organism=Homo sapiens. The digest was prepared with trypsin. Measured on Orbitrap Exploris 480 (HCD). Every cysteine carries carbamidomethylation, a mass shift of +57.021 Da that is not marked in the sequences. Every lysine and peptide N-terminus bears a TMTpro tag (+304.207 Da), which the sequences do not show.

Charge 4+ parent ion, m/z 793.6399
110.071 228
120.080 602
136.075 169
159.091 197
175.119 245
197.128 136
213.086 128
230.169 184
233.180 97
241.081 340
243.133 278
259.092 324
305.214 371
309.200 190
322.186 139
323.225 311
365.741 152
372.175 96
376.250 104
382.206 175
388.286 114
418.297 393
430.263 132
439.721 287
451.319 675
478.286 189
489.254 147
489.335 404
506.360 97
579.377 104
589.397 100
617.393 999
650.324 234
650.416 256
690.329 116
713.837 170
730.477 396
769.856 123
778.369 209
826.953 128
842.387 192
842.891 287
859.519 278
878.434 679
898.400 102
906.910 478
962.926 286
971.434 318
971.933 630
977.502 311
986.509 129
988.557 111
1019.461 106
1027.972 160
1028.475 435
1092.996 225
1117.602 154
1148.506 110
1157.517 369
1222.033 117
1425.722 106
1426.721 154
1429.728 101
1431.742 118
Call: IAQLEEELEEEQSNM[Dioxidation]ELLNDRFR (high)
Mods: dioxidation on M15; Chemical formula: C127[13C]7H216N34[15N]2O50S; Matched intensity: 47%; Backbone bonds with an ion: 14 of 22; Source protein: Myosin-10 (MYH10, P35580); Precursor neutral mass: 3170.530 Da
Interpreted peaks:
110.071 228 ?
120.080 602 imm(F)
136.075 169 ?
159.091 197 ?
175.119 245 y1
197.128 136 ?
213.086 128 ?
230.169 184 ?
233.180 97 ?
241.081 340 ?
243.133 278 ?
259.092 324 ?
305.214 371 intact tag
309.200 190 ?
322.186 139 y2
323.225 311 ?
365.741 152 ?
372.175 96 internal LEE
376.250 104 ?
382.206 175 ?
388.286 114 ?
418.297 393 b1
430.263 132 ?
439.721 287 ?
451.319 675 ?
478.286 189 y3
489.254 147 ?
489.335 404 b2
506.360 97 ?
579.377 104 ?
589.397 100 a3
617.393 999 b3
650.324 234 ?
650.416 256 ?
690.329 116 y5-NH3
713.837 170 y11^2
730.477 396 b4
769.856 123 ?
778.369 209 ?
826.953 128 ?
842.387 192 y13^2
842.891 287 y13^2 13C
859.519 278 b5
878.434 679 ?
898.400 102 y14-NH3^2
906.910 478 y14^2
962.926 286 y15-NH3^2
971.434 318 y15^2
971.933 630 y15^2 13C
977.502 311 ?
986.509 129 ?
988.557 111 b6
1019.461 106 y16-NH3^2
1027.972 160 y16^2
1028.475 435 ?
1092.996 225 ?
1117.602 154 b7
1148.506 110 y18-NH3^2
1157.517 369 ?
1222.033 117 ?
1425.722 106 ?
1426.721 154 ?
1429.728 101 ?
1431.742 118 ?